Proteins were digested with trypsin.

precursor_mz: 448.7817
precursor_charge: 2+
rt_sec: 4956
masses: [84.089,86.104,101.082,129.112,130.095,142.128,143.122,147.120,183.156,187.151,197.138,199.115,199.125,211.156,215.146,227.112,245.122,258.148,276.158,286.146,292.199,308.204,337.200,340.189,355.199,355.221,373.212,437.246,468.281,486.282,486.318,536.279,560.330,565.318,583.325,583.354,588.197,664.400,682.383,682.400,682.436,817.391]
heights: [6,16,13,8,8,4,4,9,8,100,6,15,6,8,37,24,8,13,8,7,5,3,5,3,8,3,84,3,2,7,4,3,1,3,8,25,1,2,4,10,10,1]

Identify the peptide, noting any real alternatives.
1. TIVPLPEK, probability 95%

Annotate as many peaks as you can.
258.148 y2-H2O, 276.158 y2, 340.189 LPE internal, 355.199 y3-H2O, 373.212 y3, 468.281 y4-H2O, 583.354 y5, 664.400 y6-H2O, 682.400 y6

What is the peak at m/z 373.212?
m/z 373.212 is assigned as y3, that is, the last 3 residues (PEK), charge 1+.

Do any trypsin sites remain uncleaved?
Zero.

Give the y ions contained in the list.
y2, y3, y5 and y6.

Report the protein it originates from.
Lysine--tRNA ligase (lysS, P56126, Helicobacter pylori), residues 138 to 145.